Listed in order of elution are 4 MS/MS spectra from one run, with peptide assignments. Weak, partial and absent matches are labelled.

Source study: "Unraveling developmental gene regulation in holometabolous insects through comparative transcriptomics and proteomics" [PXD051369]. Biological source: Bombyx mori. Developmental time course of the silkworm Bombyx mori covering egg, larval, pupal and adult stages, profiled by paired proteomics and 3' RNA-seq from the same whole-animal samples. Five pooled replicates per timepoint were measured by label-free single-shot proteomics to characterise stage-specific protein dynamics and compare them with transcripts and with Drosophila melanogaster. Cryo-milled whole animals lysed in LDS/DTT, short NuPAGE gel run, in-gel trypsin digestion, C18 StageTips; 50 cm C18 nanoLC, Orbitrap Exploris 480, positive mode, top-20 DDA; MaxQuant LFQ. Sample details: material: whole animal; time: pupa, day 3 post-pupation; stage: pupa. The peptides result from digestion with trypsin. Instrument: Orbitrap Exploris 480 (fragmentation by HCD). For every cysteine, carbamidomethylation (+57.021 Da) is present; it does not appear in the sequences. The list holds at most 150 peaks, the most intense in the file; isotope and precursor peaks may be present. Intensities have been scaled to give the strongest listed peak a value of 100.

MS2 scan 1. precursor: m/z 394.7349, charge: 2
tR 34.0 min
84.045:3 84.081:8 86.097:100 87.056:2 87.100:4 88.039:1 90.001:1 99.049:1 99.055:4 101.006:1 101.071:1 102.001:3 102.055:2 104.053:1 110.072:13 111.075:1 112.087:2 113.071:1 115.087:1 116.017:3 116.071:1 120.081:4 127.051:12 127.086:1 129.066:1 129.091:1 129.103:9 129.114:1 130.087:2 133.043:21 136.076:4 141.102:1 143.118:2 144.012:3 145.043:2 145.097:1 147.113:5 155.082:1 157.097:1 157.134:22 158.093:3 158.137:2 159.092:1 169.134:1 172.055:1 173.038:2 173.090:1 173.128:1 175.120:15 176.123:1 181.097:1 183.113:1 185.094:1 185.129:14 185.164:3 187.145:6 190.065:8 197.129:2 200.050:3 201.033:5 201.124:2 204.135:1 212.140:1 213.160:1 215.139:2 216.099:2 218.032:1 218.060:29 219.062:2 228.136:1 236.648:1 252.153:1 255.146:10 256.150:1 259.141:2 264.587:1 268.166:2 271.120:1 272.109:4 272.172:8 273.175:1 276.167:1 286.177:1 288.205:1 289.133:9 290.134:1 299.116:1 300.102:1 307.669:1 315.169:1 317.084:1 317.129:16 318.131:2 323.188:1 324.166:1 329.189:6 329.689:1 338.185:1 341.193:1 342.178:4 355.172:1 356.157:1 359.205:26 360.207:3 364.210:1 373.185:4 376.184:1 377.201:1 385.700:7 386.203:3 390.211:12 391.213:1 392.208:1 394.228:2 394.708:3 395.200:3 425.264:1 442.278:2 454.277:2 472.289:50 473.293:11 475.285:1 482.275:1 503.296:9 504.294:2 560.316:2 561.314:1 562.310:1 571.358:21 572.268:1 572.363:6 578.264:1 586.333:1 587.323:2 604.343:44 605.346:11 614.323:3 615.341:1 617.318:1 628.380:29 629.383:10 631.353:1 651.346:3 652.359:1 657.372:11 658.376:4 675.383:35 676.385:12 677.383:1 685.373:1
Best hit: IATINTR (highly likely, 90%)
Share of listed intensity explained: 43%
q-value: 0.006
Fragment ions:
86.097	Imm-L/I
87.056	Imm-N
87.100	Imm-L/I isotope
112.087	Imm-R-NH3
129.114	Imm-R
157.134	a2
158.093	y1-NH3
158.137	a2 isotope
175.120	y1
176.123	y1 isotope
185.129	b2
187.145	int(TI-CO)
197.129	int(TI-H2O)
215.139	int(TI)
216.099	int(NT)
228.136	int(IN)
252.153	y4++
259.141	y2-NH3
268.166	b3-H2O
276.167	y2
286.177	b3
329.189	y6-H2O++
329.689	y6-H2O++ isotope
373.185	y3-NH3
390.211	y3
391.213	y3 isotope
503.296	y4
504.294	y4 isotope
586.333	y5-H2O
604.343	y5
605.346	y5 isotope
657.372	y6-H2O
658.376	y6-H2O isotope
675.383	y6
676.385	y6 isotope
677.383	y6 2nd isotope

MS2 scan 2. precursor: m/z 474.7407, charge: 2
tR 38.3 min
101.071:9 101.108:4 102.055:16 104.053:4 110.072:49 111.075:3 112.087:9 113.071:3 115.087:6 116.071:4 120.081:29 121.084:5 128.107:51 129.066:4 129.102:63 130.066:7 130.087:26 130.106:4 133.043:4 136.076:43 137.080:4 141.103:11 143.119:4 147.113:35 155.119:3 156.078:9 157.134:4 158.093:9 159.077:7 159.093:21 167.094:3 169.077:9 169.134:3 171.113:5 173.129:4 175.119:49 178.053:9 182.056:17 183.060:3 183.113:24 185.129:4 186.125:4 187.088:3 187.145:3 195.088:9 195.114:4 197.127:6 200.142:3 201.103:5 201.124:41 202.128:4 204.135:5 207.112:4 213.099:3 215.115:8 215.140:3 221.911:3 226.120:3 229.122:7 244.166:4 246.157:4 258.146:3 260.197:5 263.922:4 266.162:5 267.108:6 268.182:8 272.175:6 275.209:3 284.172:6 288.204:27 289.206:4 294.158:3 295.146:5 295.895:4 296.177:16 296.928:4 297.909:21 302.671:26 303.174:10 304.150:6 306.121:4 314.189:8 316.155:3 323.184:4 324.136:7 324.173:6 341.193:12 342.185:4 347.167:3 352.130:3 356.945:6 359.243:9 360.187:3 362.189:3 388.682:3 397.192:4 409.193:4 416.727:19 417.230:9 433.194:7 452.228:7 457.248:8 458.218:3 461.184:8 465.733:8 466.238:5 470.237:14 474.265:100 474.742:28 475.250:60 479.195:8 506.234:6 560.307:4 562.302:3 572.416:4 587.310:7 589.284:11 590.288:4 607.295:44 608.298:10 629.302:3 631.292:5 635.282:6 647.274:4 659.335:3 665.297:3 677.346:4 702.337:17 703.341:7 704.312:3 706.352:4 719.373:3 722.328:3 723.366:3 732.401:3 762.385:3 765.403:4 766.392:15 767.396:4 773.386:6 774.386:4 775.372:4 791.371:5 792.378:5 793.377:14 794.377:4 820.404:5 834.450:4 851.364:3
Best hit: no reliable match

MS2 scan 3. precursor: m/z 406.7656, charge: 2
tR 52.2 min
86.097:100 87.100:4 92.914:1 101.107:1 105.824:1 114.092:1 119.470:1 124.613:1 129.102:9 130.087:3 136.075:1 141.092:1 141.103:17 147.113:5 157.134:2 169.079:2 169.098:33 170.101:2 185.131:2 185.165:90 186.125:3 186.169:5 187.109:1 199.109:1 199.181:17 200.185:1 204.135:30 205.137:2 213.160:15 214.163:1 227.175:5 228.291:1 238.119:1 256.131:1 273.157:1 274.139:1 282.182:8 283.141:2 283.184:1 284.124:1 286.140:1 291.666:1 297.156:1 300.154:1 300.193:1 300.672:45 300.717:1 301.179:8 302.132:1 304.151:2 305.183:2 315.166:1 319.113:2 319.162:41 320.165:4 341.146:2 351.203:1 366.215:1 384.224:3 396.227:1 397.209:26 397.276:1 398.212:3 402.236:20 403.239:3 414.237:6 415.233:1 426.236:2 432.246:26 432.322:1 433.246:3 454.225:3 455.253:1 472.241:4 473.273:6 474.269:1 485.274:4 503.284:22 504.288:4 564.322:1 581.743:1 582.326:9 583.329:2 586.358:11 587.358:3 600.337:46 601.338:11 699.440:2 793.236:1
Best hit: IILAPTGK (almost certain, 99%)
Share of listed intensity explained: 34%
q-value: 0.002
Fragment ions:
86.097	Imm-L/I
87.100	Imm-L/I isotope
101.107	Imm-K
129.102	y1-H2O
130.087	y1-NH3
147.113	y1
186.125	y2-H2O
187.109	y2-NH3
199.181	a2
200.185	a2 isotope
204.135	y2
205.137	y2 isotope
227.175	b2
238.119	int(PTG-H2O)
256.131	int(PTG)
282.182	int(LAP)
283.184	int(LAP) isotope
305.183	y3
384.224	y4-H2O
402.236	y4
403.239	y4 isotope
473.273	y5
586.358	y6
587.358	y6 isotope
699.440	y7

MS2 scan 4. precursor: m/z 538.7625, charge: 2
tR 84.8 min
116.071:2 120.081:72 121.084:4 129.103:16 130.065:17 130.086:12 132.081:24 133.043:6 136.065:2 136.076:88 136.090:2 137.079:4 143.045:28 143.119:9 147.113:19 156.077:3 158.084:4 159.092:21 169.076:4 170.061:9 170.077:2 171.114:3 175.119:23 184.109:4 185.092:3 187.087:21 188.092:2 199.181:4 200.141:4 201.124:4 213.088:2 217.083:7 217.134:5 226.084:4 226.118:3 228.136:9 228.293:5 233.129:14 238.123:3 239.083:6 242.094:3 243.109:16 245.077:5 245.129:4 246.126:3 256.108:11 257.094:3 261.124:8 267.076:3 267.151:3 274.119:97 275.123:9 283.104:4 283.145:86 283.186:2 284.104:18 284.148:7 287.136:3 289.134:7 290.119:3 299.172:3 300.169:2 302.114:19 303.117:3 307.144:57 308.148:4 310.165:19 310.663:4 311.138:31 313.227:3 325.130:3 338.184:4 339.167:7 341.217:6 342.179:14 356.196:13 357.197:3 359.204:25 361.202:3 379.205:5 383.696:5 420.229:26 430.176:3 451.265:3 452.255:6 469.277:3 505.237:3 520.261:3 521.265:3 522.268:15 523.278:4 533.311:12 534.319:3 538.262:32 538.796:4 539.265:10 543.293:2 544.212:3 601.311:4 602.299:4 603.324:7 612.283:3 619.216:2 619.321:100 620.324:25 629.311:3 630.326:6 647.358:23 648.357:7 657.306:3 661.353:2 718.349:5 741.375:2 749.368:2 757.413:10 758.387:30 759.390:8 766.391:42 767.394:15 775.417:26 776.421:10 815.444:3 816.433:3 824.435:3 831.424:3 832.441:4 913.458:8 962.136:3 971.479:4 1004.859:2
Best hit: DWQNLLCK (highly likely, 95%)
Share of listed intensity explained: 31%
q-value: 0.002
Fragment ions:
129.103	y1-H2O
130.086	y1-NH3
133.043	Imm-C(cam)
147.113	y1
159.092	Imm-W
274.119	a2
275.123	a2 isotope
284.104	b2-H2O
289.134	y2-H2O
290.119	y2-NH3
302.114	b2
303.117	b2 isotope
307.144	y2
308.148	y2 isotope
341.217	int(NLL)
356.196	int(QNL)
357.197	int(QNL) isotope
420.229	y3
430.176	b3
469.277	int(QNLL)
533.311	y4
544.212	b4
630.326	y5-NH3
647.358	y5
648.357	y5 isotope
657.306	b5
758.387	y6-NH3
759.390	y6-NH3 isotope
775.417	y6
776.421	y6 isotope